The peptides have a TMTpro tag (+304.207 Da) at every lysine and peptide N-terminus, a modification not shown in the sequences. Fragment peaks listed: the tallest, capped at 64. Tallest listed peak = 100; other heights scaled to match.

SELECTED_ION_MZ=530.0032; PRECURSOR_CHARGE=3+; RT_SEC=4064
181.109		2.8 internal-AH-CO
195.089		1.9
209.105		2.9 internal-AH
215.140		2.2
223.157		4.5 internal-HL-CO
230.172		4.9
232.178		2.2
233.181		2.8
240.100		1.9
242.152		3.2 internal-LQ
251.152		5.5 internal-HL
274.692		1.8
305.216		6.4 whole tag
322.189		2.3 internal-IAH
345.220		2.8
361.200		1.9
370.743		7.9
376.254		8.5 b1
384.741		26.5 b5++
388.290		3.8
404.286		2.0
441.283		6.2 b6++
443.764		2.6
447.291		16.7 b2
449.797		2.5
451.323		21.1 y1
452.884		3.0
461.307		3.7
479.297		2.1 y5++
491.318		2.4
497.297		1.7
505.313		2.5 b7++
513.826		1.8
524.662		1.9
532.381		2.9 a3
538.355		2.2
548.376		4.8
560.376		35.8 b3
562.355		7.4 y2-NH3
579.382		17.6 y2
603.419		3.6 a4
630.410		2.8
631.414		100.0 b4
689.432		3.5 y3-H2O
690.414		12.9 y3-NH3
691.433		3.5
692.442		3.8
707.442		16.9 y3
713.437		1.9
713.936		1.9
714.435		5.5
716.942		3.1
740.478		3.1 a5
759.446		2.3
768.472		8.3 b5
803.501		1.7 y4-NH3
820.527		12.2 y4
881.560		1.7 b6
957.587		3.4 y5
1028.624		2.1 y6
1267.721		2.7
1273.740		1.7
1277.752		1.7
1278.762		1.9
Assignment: AAIAHLQQK
Estimated probability: 99%
Chemical formula: C59[13C]14H124N16[15N]4O18
Error: +7.8 ppm
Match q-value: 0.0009
Protein match: Transmembrane and coiled-coil domains protein 1 (Tmcc1, Q69ZZ6)
Neutral mass: 1586.988 Da
Order not shown by the fragments: none

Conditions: The specimen is from Mus musculus. Hippocampal tissue fractions run on short gels, in-gel trypsin digestion, TMT18-plex labelling, pooled, basic pH RP fractionation, nano C18 90 min gradient LC-MS/MS on Orbitrap Exploris 480, data-dependent HCD. Sample conditions: run type: fraction series; material: hippocampus; fraction: 12. Digestion enzyme: trypsin. Instrument = Orbitrap Exploris 480; fragmentation = HCD.